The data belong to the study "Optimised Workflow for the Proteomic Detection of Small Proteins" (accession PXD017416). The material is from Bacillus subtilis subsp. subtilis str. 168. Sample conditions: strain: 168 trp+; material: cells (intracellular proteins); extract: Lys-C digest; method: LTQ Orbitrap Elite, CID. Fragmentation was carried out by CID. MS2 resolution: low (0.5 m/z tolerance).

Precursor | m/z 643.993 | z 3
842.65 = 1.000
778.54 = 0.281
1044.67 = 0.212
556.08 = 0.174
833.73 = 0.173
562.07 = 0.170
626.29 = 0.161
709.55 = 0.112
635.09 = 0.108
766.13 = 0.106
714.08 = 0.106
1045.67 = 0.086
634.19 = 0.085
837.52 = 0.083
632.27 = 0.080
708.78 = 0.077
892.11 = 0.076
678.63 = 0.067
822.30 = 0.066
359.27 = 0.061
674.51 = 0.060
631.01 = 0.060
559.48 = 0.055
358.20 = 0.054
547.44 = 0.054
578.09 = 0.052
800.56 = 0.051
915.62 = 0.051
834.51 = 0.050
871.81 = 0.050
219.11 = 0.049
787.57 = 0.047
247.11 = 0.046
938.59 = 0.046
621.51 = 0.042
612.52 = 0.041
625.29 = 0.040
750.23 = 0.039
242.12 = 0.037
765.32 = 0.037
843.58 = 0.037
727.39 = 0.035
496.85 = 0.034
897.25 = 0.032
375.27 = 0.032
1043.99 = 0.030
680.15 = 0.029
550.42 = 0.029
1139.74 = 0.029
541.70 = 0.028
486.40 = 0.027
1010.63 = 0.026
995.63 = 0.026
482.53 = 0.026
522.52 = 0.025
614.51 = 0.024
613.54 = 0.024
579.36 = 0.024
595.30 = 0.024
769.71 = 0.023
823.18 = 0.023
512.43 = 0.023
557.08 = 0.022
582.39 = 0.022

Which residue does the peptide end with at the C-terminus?
K = lysine.

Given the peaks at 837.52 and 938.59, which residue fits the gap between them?
Subtraction gives 101.07, which matches the residue mass of threonine (T) (101.05).

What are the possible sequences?
FVQEANRFTSDVFLEK (confidence 99%)

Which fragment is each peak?
842.65 -> y14^2, 778.54 -> y13^2, 556.08 -> y14-H2O^3, 833.73 -> y14-H2O^2 or y14-NH3^2, 562.07 -> y14^3, 635.09 -> y5, 714.08 -> y12^2, 837.52 -> y7, 892.11 -> y15^2, 358.20 -> b3-NH3, 219.11 -> a2, 247.11 -> b2, 938.59 -> y8, 621.51 -> y10^2, 496.85 -> b8^2, 375.27 -> b3

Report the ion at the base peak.
You are looking at y14^2 at m/z 842.65, which corresponds to the last 14 residues (QEANRFTSDVFLEK), charge 2+.